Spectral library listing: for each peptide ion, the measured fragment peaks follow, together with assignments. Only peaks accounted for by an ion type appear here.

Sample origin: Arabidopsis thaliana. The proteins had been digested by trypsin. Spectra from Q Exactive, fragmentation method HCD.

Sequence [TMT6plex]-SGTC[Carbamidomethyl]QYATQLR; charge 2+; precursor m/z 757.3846
136.075 35 imm. Y
158.092 19 y1-NH3
175.119 85 y1
230.114 14 TQ internal
230.170 87 whole tag
271.176 20 y2-NH3
288.202 15 y2
289.207 20 a1
317.201 34 b1
374.224 15 b2
464.212 12 QYAT internal
475.271 23 b3
517.306 13 y4
588.345 16 y5
607.309 12 a4
635.304 25 b4
735.370 69 a5
748.379 47 precursor-H2O 2+
748.881 56 precursor-H2O 2+ M+1
751.411 29 y6
763.359 100 b5
879.468 15 y7
898.427 23 a6
926.424 59 b6
997.457 56 b7
1039.500 31 y8
1098.507 32 b8
1140.544 12 y9
1197.567 55 y10
1226.568 33 b9
Estimated confidence: 99%

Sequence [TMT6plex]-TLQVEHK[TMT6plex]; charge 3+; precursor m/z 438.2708
230.170 37 whole tag
249.097 5 EH-H2O internal
257.171 34 y2 2+
267.109 5 EH internal
303.222 3 a1
312.686 9 y3-H2O 2+
331.217 28 b1
376.275 75 y1
416.307 8 a2
444.301 64 b2
513.334 56 y2
544.365 15 a3
572.360 100 b3
624.366 14 y3-H2O
642.376 22 y3
671.429 25 b4
741.445 8 y4
772.474 6 a5
783.443 3 b5-NH3
800.470 19 b5
Estimated confidence: 99%